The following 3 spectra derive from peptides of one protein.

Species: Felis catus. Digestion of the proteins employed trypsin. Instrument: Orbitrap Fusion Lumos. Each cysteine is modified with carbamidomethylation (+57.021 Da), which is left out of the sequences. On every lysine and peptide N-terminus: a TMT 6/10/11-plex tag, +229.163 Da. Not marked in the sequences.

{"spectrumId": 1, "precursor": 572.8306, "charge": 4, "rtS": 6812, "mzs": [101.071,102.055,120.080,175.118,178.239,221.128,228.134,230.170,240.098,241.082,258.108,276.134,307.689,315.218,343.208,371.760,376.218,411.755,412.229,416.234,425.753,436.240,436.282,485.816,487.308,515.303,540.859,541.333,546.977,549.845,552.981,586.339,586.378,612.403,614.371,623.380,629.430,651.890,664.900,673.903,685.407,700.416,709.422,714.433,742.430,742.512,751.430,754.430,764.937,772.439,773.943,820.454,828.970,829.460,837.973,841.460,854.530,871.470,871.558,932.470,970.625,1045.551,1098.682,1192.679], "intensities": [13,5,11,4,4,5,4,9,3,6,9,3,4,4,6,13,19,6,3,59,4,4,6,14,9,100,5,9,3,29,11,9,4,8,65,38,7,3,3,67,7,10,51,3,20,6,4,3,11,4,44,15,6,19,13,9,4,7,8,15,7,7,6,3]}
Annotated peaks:
- y1, 175.118
- y3, 629.430
- y3^2, 315.218
- y4, 742.512
- y4^2, 371.760
- y5, 871.558
- y5^2, 436.282
- y6, 970.625
- y6^2, 485.816
- y7, 1098.682
- y7^2, 549.845
- y8^2, 623.380
- y9^2, 673.903
- y10^2, 709.422
- y11^2, 773.943
- y12^2, 837.973
- b2, 416.234
- b3, 515.303
- b4, 614.371
- b5, 742.430
- b6, 871.470
- y3-NH3, 612.403
- y5-NH3, 854.530
- y7-NH3^2, 541.333
- y9-H2O^2, 664.900
- y10-H2O^2, 700.416
- y11-H2O^2, 764.937
- y12-H2O^2, 828.970
- y12-NH3^2, 829.460
- a3, 487.308
- a4, 586.378
- a5, 714.433
- internal VQ, 228.134
- internal QE-H2O, 240.098
- internal QE, 258.108
- internal FQ, 276.134
- imm(Q), 101.071
- imm(E), 102.055
- imm(F), 120.080
- cleaved tag, 230.170
Leading candidate: ADVVQEATFQVELPKR (99%)

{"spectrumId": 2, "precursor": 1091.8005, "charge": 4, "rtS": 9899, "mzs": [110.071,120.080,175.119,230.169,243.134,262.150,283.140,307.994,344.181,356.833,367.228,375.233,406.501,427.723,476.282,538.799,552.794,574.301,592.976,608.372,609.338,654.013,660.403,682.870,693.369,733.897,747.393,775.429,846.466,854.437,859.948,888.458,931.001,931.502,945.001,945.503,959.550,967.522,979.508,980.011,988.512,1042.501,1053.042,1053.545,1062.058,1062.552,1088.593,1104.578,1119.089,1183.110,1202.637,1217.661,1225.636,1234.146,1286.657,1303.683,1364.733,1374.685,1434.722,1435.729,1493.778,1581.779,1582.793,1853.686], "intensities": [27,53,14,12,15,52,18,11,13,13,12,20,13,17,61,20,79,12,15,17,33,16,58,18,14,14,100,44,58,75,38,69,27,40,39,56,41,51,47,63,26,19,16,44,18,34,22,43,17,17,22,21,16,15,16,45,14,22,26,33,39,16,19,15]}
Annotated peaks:
- y1, 175.119
- y2, 262.150
- y3, 375.233
- y4, 476.282
- y6, 660.403
- y7, 775.429
- y8, 846.466
- y9, 959.550
- y10, 1088.593
- y11, 1202.637
- y12, 1303.683
- y13, 1434.722
- y14, 1581.779
- b1, 367.228
- b3, 608.372
- b5, 854.437
- b5^2, 427.723
- b6, 967.522
- b7, 1104.578
- b7^2, 552.794
- b8, 1217.661
- b8^2, 609.338
- b9, 1364.733
- b9^2, 682.870
- b10, 1493.778
- b10^2, 747.393
- b12^2, 859.948
- b13^2, 888.458
- b14^2, 945.001
- b15^2, 988.512
- b16^2, 1062.058
- b18^2, 1183.110
- y12-NH3, 1286.657
- b15-H2O^2, 979.508
- b15-NH3^2, 980.011
- b16-H2O^2, 1053.042
- b16-NH3^2, 1053.545
- internal LE, 243.134
- internal PQG, 283.140
- internal LET, 344.181
- imm(H), 110.071
- imm(F), 120.080
- cleaved tag, 230.169
- b14^2 13C, 945.503
- b16^2 13C, 1062.552
- y13 13C, 1435.729
- y14 13C, 1582.793
Leading candidate: HLQMDIHIFEPQGISFLETESTFMTNELADALTISR (99%)

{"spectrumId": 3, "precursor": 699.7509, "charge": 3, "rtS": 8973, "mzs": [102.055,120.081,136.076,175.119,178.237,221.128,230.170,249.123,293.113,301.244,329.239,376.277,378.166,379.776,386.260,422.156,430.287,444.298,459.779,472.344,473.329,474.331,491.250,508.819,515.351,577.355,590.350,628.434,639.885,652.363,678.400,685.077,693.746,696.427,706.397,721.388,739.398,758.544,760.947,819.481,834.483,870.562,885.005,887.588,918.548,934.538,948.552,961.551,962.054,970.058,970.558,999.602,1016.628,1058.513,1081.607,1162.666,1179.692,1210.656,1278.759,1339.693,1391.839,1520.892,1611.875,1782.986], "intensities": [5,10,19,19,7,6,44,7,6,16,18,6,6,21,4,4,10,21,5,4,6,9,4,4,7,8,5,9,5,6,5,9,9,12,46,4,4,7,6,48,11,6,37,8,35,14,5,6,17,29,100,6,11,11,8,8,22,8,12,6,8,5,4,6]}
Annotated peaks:
- y1, 175.119
- y4, 758.544
- y4^2, 379.776
- y5, 887.588
- y5^2, 444.298
- y6, 1016.628
- y6^2, 508.819
- y7, 1179.692
- y7^2, 590.350
- y8, 1278.759
- y8^2, 639.885
- y9, 1391.839
- y9^2, 696.427
- y10, 1520.892
- y10^2, 760.947
- y11^2, 834.483
- y12^2, 885.005
- b1, 329.239
- b2, 430.287
- b3, 577.355
- b4, 706.397
- b5, 819.481
- b6, 918.548
- b7, 1081.607
- b8, 1210.656
- b9, 1339.693
- y2-NH3, 515.351
- y3-NH3, 628.434
- y5-NH3, 870.562
- y6-NH3, 999.602
- y7-NH3, 1162.666
- a1, 301.244
- a4, 678.400
- parent-H2O^3, 693.746
- internal TF-CO, 221.128
- internal TF, 249.123
- internal YE, 293.113
- internal TFE, 378.166
- internal YEE, 422.156
- internal TFEL, 491.250
- imm(E), 102.055
- imm(F), 120.081
- imm(Y), 136.076
- cleaved tag, 230.170
Leading candidate: VTFELVYEELLKR (99%)

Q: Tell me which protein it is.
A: Inter-alpha-trypsin inhibitor heavy chain 4 (ITIH4, A0ABI7XZM6).

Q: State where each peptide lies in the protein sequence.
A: ADVVQEATFQVELPKR (116-131), VTFELVYEELLKR (195-207), HLQMDIHIFEPQGISFLETESTFMTNELADALTISR (226-261).

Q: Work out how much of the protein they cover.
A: They account for 65 of the protein's 988 residues (7%).